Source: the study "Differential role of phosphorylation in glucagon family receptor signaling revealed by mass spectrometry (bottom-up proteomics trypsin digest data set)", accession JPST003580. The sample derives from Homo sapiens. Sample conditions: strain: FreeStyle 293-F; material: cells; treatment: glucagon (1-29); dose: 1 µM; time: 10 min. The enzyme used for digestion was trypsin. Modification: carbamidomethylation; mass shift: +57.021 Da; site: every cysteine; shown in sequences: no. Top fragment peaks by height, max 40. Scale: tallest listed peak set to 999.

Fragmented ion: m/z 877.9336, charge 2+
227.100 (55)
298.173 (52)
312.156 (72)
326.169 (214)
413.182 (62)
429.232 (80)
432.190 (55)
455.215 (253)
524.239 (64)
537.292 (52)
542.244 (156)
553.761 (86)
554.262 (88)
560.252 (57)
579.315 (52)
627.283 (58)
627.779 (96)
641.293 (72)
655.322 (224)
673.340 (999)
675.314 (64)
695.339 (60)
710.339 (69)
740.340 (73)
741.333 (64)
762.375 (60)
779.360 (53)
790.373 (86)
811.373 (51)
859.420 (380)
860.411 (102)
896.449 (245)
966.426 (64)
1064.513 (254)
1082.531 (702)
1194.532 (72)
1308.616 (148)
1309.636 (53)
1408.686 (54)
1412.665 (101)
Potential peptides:
  ALGTPNNEVWPEVESL - 0.90
PTMs: none
Elemental formula: C78H119N19O27
Calculated mass: 1753.8523 Da
Error: +0.2 ppm
Bond coverage: 4 of 15
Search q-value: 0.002
Source protein: Cyclin-dependent kinase 1 (CDK1, P06493)
Species: Homo sapiens
Neutral mass: 1753.853 Da
Cleavage: one end was not made by the enzyme
Order not shown by the fragments: A1-T4, P5-V9, P11-E12, V13-L16
Fragment assignments: 673.340 (y6) | 859.420 (y7) | 1412.665 (y12) | 896.449 (b9) | 1082.531 (b10) | 1308.616 (b12) | 429.232 (y4-H2O) | 655.322 (y6-H2O) | 779.360 (b8-H2O) | 1064.513 (b10-H2O) | 326.169 (int. PEV) | 413.182 (int. WPE) | 455.215 (int. PEVE) | 542.244 (int. PEVES) | 740.340 (int. PNNEVW)